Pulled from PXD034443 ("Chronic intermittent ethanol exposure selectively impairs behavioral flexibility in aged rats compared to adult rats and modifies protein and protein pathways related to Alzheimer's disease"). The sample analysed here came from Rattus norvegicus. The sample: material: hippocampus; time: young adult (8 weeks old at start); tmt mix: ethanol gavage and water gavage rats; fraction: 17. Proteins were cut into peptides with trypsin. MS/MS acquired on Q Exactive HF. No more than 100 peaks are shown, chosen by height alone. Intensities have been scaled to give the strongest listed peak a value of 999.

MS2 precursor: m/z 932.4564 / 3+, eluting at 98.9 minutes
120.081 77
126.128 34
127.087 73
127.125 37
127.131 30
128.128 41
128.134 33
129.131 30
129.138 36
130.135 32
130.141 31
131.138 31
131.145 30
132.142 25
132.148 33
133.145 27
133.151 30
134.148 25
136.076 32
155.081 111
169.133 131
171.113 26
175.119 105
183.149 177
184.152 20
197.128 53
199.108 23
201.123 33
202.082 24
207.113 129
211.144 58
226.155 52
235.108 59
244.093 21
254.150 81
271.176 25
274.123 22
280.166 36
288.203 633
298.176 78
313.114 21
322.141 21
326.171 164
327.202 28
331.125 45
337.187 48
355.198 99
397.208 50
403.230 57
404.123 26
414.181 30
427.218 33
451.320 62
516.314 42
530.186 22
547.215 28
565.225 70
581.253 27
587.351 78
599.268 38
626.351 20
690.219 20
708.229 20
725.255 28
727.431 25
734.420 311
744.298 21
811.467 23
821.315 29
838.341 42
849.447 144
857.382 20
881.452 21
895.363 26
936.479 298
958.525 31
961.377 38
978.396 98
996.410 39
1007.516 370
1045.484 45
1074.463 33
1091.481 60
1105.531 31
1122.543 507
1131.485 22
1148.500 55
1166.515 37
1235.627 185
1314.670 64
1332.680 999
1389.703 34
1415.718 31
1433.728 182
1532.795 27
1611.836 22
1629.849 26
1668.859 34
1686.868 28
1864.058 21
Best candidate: SFSNEC[Carbamidomethyl]LGTIGPVTPLDASDFALDIR (99%)
Mods: carbamidomethylation on C6; Formula: C122H191N31O42S; Calculated mass: 2794.3484 Da; Share of listed intensity explained: 91%; Cleavages seen: 23 of 25; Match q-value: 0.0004; Protein: Peptidylglycine alpha-amidating monooxygenase (Pam, P14925); Protein positions: 42-67; Taxon: Rattus norvegicus; Residues the ladder does not order: S1-F2, N4-E5
Explained peaks: 175.12 = y1 +R | 288.20 = y2 +I | 403.23 = y3 +D | 516.31 = y4 +L | 587.35 = y5 +A | 734.42 = y6 +F | 849.45 = y7 +D | 936.48 = y8 +S | 1007.52 = y9 +A | 1122.54 = y10 +D | 1235.63 = y11 +L | 1332.68 = y12 +P | 1433.73 = y13 +T | 1532.80 = y14 +V | 1629.85 = y15 +P | 1686.87 = y16 +G | 235.11 = b2 +SF | 322.14 = b3 +S | 565.23 = b5 +NE | 725.26 = b6 +C[Carbamidomethyl] | 838.34 = b7 +L | 895.36 = b8 +G | 996.41 = b9 +T | 1166.52 = b11 +IG | 271.18 = y2-NH3 | 1314.67 = y12-H2O | 1415.72 = y13-H2O | 1611.84 = y15-H2O | 1668.86 = y16-H2O | 547.22 = b5-H2O | 708.23 = b6-NH3 | 821.32 = b7-NH3 | 978.40 = b9-H2O | 1091.48 = b10-H2O | 1148.50 = b11-H2O | 207.11 = a2 | 127.09 = GP-CO internal | 155.08 = GP internal | 169.13 = PV-CO internal | 171.11 = LG internal | 183.15 = PL-CO internal | 197.13 = PV internal | 199.11 = TP internal | 201.12 = VT internal | 202.08 = SN internal | 211.14 = PL internal | 244.09 = NE internal | 254.15 = GPV internal | 274.12 = C[Carbamidomethyl]L internal | 280.17 = PVT-H2O internal | 298.18 = PVT internal | 313.11 = SNE-H2O internal | 326.17 = PLD internal | 331.13 = SNE internal | 355.20 = GPVT internal | 397.21 = PLDA internal | 404.12 = NEC[Carbamidomethyl] internal | 427.22 = TPLD internal | 599.27 = PLDASD internal | 120.08 = immonium F | 126.13 = tag reporter | 127.13 = tag reporter | 127.13 = tag reporter | 128.13 = tag reporter | 128.13 = tag reporter | 129.13 = tag reporter | 129.14 = tag reporter | 130.14 = tag reporter | 130.14 = tag reporter | 131.14 = tag reporter | 131.15 = tag reporter | 132.14 = tag reporter | 132.15 = tag reporter | 133.15 = tag reporter | 133.15 = tag reporter | 134.15 = tag reporter | 184.15 = PL-CO internal 13C